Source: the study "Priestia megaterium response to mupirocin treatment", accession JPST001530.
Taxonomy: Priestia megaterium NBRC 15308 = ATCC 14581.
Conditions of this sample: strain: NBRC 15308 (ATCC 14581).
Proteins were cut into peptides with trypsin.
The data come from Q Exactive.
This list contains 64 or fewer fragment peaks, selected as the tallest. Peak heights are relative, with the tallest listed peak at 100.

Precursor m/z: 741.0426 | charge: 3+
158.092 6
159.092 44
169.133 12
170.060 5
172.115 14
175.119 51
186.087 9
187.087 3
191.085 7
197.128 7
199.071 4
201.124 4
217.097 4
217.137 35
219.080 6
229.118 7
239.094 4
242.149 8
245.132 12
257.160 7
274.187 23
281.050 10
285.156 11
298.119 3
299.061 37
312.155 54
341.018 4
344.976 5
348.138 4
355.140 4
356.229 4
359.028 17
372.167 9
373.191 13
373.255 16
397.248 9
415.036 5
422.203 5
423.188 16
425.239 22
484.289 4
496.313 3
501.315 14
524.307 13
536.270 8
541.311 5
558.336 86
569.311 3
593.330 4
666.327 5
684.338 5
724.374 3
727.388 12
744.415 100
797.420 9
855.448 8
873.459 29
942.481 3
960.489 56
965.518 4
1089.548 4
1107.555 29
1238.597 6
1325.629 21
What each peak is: [(175.12, "y1"), (274.19, "y2"), (373.26, "y3"), (501.32, "y4"), (558.34, "y5"), (744.42, "y6"), (873.46, "y7"), (960.49, "y8"), (1107.56, "y9"), (1238.60, "y10"), (1325.63, "y11"), (245.13, "b2"), (373.19, "b3"), (569.31, "b5"), (684.34, "b6"), (797.42, "b7"), (158.09, "y1-NH3"), (257.16, "y2-NH3"), (356.23, "y3-NH3"), (484.29, "y4-NH3"), (541.31, "y5-NH3"), (727.39, "y6-NH3"), (855.45, "y7-H2O"), (942.48, "y8-H2O"), (1089.55, "y9-H2O"), (666.33, "b6-H2O"), (965.52, "b9-H2O"), (217.14, "a2"), (169.13, "int. PV-CO"), (186.09, "int. GQ"), (191.09, "int. SM-CO"), (197.13, "int. PV"), (201.12, "int. DL-CO"), (219.08, "int. SM"), (229.12, "int. DL"), (242.15, "int. LQ"), (285.16, "int. GQV"), (312.16, "int. PVD"), (372.17, "int. WGQ"), (425.24, "int. PVDL"), (524.31, "int. PVDLV"), (159.09, "imm(W)")]
Interpretation: MLQPVDLVSMFSEWGQVVR
ID confidence: 0.99
Modified residues: none | Calculated monoisotopic mass: 2220.1071 Da | Intensity explained: 82% | Taxon: Priestia megaterium | Observed mass: 2220.106 Da | Residues the ladder does not order: M1-L2, P4-V5